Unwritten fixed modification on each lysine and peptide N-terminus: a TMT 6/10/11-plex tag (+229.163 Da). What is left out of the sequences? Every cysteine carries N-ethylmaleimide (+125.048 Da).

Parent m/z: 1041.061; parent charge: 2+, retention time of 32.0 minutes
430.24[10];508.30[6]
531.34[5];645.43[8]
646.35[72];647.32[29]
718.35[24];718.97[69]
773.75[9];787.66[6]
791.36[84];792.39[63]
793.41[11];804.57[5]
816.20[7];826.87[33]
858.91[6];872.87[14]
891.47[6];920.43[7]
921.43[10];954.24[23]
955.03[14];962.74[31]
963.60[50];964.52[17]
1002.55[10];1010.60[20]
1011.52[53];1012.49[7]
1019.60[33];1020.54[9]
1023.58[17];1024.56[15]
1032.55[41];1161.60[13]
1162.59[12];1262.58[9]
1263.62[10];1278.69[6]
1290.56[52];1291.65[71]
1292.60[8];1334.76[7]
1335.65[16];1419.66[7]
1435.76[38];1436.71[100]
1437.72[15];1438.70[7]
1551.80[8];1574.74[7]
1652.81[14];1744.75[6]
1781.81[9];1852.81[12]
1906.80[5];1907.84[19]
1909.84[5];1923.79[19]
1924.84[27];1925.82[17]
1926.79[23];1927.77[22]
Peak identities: 508.30 y4+ | 791.36 y6+ +PW | 920.43 y7+ +E | 1334.76 y9+ +GK | 1435.76 y10+ +T | 718.35 y10++ | 826.87 y12++ +TD | 430.24 b2+ +AE | 531.34 b3+ +T | 646.35 b4+ +D | 804.57 b6+ +TG | 1161.60 b7+ +K | 1290.56 b8+ +E | 787.66 b10++ +PW | 816.20 b11++ +G | 1906.80 b13+ +LY | 954.24 b13++ | 1262.58 a8+ | 647.32 b4+ 13C
Proposed peptide: AETDTGKEPWGLYR
Certainty: secure
Could also be: n/a
Mods: only the fixed ones
Molecular formula: C88[13C]8H147N21[15N]2O28
Intensity explained: 31%
Bonds covered: 10 of 13
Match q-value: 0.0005
Organism: Mus musculus
Measured neutral mass: 2080.107 Da
Order not fixed by the main ion series: A1-E2, P9-W10, L12-Y13

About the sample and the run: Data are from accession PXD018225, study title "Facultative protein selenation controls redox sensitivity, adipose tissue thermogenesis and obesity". The sample material stems from Mus musculus. The sample was digested using trypsin. The mass spectrometer used was LTQ Orbitrap Velos, with CID as the fragmentation method. Expect fragment mass errors of up to 0.5 m/z.